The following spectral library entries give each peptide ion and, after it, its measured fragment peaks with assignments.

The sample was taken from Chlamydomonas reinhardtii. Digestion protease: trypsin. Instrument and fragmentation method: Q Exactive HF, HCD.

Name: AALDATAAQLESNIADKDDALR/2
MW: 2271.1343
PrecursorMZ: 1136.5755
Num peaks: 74
157.133 15 internal AL-CO
158.093 13 y1-NH3+
169.097 13
173.092 32 internal AT
175.119 97 y1+
183.149 10
185.129 17 internal AL
200.103 12 internal AQ
201.123 12 internal LD-CO
211.144 10
214.119 25
226.118 15
229.119 27 internal LD
244.128 17 internal DK
256.165 13 b3+
258.109 27
270.109 28 internal DAT-H2O
272.169 15
274.187 22
282.179 13
288.121 14 internal DAT
288.203 14 y2+
297.156 16 internal SNI-H2O
300.155 27 internal ALD
313.189 13 internal AQL
315.132 11
315.167 30 internal SNI
326.172 19
329.145 26
341.146 36
359.158 18 internal DKD
359.240 96 y3+
368.192 13
371.193 47 b4+
383.192 11
397.211 12
412.182 33
430.195 23 internal ADKD
442.224 13 b5+
454.230 19
474.267 82 y4+
483.225 14
495.234 14
525.266 23 b6-H2O+
526.276 12
543.279 21 b6+
572.276 19 y5-NH3+
588.346 63
589.289 15 y5+
596.307 24 b7-H2O+
614.313 17 b7+
685.354 18 b8+
715.810 13
717.391 100 y6+
735.279 14
815.398 11 y7-NH3+
832.412 40 y7+
903.453 31 y8+
1016.545 20 y9+
1072.545 12
1109.601 15
1118.550 18
1119.528 14
1217.367 15
1217.606 77 y11+
1346.665 57 y12+
1459.726 61 y13+
1570.785 32 y14-NH3+
1587.795 36 y14+
1621.841 15
1658.825 66 y15+
1729.870 50 y16+
1830.935 21 y17+
1831.906 15
Match confidence: 0.99

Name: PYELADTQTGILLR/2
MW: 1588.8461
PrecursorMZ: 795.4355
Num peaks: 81
110.071 21
112.087 6 imm. R-NH3
115.086 3
116.070 7
120.081 27
120.598 3
123.502 3
129.103 16
129.110 4
136.076 38 imm. Y
141.066 3 internal TG-H2O
141.102 4
147.112 7
154.036 3
157.132 5
158.092 12 y1-NH3+
159.077 4 internal TG
159.091 5
169.096 8
175.119 72 y1+
183.148 4
187.071 8 internal AD
191.117 6
194.223 3
195.111 5
197.128 4
199.072 4 internal DT-H2O
199.179 4
210.131 3
212.103 5 internal TQ-H2O
213.087 17
215.137 6
217.081 4 internal DT
218.149 3
229.129 8
230.112 5 internal TQ
233.128 100 a2+
235.108 6
246.156 33
261.124 56 b2+
262.150 7
265.117 6 internal YE-CO
270.107 5
271.174 4 y2-NH3+
288.202 7 y2+
293.113 17 internal YE
318.658 3
326.169 7
334.137 7
346.140 5
362.167 4 a3+
364.148 4
384.257 4 y3-NH3+
390.166 33 b3+
401.284 10 y3+
445.199 6
461.198 4
503.249 6 b4+
550.211 5
571.391 5 y5+
601.325 7
609.300 19
672.432 12 y6+
680.355 4
698.375 15
713.318 5
731.358 10
777.344 8
777.628 4
778.328 10
800.496 6 y7+
901.546 37 y8+
1016.575 23 y9+
1017.561 6
1087.609 31 y10+
1200.701 21 y11+
1201.688 8
1329.741 21 y12+
1330.723 9
1444.798 4
1492.772 11 y13+
Match confidence: 0.99

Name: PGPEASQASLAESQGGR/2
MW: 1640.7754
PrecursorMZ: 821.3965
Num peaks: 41
115.086 31
120.081 26
127.086 32 a2+
129.102 26
136.076 18
155.081 68 b2+
158.092 27 y1-NH3+
159.076 16 internal AS
164.259 14
175.119 100 y1+
196.555 13
199.108 40 internal PE-CO
201.088 20 internal EA
201.398 13
209.091 15 internal PE-H2O
227.103 52 internal PE
232.141 15 y2+
255.359 15
261.158 16
262.154 20
272.171 17
283.138 15
284.122 17 internal GPE
289.162 17 y3+
298.138 22 internal PEA
335.171 29
355.160 24 internal GPEA
381.175 36 b4+
486.237 14 y5-H2O+
496.212 13
504.252 23 y5+
633.305 23
704.332 23 y7+
870.305 17
870.486 15
904.447 37 y9+
975.476 42 y10+
976.492 28
1190.574 35 y12+
1237.301 17
1261.616 27 y13+
Match confidence: 0.99

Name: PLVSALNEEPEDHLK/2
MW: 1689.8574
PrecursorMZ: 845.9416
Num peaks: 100
120.081 28
127.087 19
129.102 25 y1-H2O+
130.086 11 y1-NH3+
136.076 24
141.066 6
141.102 7
146.063 18
147.113 16 y1+
153.101 6
155.081 42
155.118 11
157.133 7
158.092 15
159.077 11
159.091 6
169.097 15
171.112 9
175.119 42
176.455 6
181.098 6
183.149 100 a2+
187.071 6
195.088 7
197.129 6
199.106 7
200.103 5
203.121 9
210.124 6
211.144 93 b2+
212.101 11
218.150 8
230.112 7
231.117 9
233.129 6
238.119 25
240.135 11 internal VSA-H2O
244.093 8
246.157 8
247.073 11
249.124 6
251.149 10
253.093 9
255.145 30
256.129 48
257.161 10
258.145 8 internal VSA
259.147 10
260.196 7 y2+
261.127 7
268.166 12
272.171 22
285.158 7
287.142 9
309.156 8
310.213 16 b3+
311.171 14
323.168 7
325.150 12
338.138 7
341.216 7
346.158 7
348.162 6
351.203 7
354.216 8
359.175 12
361.219 9
368.193 12
369.159 9
373.133 8 internal NEE
387.171 12
397.255 22 y3+
417.157 6
430.308 6
438.181 14
441.246 8
468.278 8 b5+
479.186 7 internal PEDH
484.187 9
494.264 16 y4-H2O+
502.196 34
549.826 7
553.209 10
571.219 10
587.262 7
592.273 7 internal PEDHL
642.289 13
660.305 6
670.284 8
738.380 29 y6+
801.368 10
802.387 12
817.431 7
827.376 11
828.388 14
849.420 7 y7-H2O+
1110.496 8 y9+
1295.659 10
1309.582 7
1381.670 8 y12+
Match confidence: 0.99